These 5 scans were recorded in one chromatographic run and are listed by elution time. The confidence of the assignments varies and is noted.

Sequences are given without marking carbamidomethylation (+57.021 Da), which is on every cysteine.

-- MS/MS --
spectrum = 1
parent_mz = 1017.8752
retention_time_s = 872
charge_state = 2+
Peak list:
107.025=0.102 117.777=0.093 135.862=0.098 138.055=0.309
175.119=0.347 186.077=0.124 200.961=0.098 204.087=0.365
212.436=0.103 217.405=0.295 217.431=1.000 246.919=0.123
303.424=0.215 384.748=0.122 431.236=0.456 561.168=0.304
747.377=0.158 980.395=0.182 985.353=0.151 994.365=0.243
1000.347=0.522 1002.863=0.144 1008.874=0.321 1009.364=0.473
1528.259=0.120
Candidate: unknown

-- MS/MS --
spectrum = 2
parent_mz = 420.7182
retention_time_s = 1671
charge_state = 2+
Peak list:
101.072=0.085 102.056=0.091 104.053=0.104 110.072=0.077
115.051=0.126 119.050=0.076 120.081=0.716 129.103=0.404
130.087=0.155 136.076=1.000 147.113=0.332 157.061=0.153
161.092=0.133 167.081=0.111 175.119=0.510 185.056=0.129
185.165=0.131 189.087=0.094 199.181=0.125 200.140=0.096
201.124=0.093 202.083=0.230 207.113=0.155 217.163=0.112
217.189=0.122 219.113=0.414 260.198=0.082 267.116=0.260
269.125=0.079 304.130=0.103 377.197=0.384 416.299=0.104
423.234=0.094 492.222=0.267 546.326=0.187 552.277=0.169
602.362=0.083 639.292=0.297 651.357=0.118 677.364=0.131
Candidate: YMNATLK (leaning, 80%)
Marked peaks: 147.113 = y1; 260.198 = y2; 546.326 = y5; 677.364 = y6; 129.103 = y1-H2O; 130.087 = y1-NH3; 267.116 = a2; 104.053 = M immonium; 136.076 = Y immonium

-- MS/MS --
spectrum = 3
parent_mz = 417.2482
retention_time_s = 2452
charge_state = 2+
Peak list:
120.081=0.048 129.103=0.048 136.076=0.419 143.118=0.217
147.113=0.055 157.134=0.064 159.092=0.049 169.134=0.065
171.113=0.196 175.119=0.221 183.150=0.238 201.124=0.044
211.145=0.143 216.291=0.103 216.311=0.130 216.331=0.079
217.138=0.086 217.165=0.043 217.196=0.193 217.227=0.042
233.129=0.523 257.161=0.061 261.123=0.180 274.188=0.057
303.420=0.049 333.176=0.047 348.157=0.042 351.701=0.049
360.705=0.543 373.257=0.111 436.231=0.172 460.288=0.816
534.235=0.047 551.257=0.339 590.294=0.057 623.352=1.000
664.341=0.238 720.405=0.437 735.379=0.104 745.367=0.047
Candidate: LPYSVVR (tentative, 50%); else IPYSVVR (tentative, 50%)
Marked peaks for the first candidate: 175.119 = y1; 274.188 = y2; 373.257 = y3; 460.288 = y4; 623.352 = y5; 720.405 = y6; 360.705 = y6++; 211.145 = b2; 257.161 = y2-NH3; 351.701 = y6-H2O++; 183.150 = a2; 233.129 = int PY-CO; 261.123 = int PY; 348.157 = int PYS; 136.076 = Y immonium

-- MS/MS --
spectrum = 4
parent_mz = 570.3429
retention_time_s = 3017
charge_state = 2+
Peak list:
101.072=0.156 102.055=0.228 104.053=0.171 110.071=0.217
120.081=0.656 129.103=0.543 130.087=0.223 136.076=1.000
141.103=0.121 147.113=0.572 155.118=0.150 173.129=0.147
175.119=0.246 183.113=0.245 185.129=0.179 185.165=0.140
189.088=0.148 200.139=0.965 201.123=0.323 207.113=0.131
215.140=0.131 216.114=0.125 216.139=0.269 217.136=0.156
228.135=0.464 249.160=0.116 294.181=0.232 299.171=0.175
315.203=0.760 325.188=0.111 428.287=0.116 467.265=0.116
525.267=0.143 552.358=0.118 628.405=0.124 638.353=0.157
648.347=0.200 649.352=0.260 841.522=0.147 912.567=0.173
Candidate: not identified

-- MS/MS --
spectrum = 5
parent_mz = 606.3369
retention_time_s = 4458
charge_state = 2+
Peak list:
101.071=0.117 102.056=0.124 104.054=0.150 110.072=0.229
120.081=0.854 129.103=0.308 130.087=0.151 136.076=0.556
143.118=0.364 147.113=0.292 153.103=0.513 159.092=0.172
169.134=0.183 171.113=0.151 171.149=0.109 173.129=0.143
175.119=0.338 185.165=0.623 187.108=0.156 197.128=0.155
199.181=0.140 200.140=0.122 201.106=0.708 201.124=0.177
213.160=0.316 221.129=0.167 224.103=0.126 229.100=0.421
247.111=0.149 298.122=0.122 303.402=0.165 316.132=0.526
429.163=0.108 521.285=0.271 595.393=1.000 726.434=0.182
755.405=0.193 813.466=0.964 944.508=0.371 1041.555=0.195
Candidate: none found

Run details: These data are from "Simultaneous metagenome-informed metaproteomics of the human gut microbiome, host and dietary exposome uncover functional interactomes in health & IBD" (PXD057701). The study's record names Homo sapiens and Mus musculus. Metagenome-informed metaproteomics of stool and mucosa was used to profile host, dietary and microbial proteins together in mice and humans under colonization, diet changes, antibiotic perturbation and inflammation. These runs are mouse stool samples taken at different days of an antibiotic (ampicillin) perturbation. The protein sample was treated with trypsin for digestion. Fragmentation used: HCD.